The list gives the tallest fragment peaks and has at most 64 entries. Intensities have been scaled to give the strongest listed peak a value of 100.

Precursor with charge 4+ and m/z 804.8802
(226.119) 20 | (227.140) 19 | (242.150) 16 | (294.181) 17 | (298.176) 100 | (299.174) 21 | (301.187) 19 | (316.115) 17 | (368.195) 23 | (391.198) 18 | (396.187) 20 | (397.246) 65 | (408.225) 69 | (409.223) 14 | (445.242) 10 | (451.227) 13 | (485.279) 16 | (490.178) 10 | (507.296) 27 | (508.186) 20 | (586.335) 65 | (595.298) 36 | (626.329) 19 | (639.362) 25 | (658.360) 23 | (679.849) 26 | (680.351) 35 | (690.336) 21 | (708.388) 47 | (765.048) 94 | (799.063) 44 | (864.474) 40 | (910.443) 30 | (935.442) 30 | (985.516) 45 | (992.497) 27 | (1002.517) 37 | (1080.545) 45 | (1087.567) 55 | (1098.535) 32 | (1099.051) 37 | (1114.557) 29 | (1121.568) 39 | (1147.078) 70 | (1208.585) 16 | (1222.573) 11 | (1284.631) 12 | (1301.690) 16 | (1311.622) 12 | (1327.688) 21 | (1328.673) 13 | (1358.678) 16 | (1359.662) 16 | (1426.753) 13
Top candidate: SSGEEFWTPPDFRGQHPFVNFDHLQGGK
Assignment confidence: very likely, 90%
Explained intensity: 27%; Cleavages seen: 8 of 27; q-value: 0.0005; Observed mass: 3215.492 Da; Residues the ladder does not order: S1-E5, F6-T8, P10-D11, F12-H16, P17-F18, V19-N20, F21-D22, H23-K28
Labelled peaks: 639.362 = y6 | 451.227 = y8++ +FD | 1114.557 = y10 +VN | 1358.678 = y12 +PF | 679.849 = y12++ | 992.497 = y17++ | 1098.535 = y19++ +PD | 1147.078 = y20++ +P | 765.048 = y20+++ | 490.178 = b5 | 485.279 = y5-NH3 | 910.443 = y16-NH3++ | 316.115 = internal GEE | 680.351 = y12++ iso1

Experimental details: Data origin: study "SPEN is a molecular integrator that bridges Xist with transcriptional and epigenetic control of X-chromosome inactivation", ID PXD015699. The sample originates from Mus musculus. Nuclear extracts from 50 million cells, sonication and Benzonase digestion, overnight GFP-trap magnetic agarose immunoprecipitation, five washes. Experimental condition: material: nuclear extract; extract: GFP-trap immunoprecipitate. Proteolysis: trypsin. These are HCD spectra acquired on Q Exactive HF-X.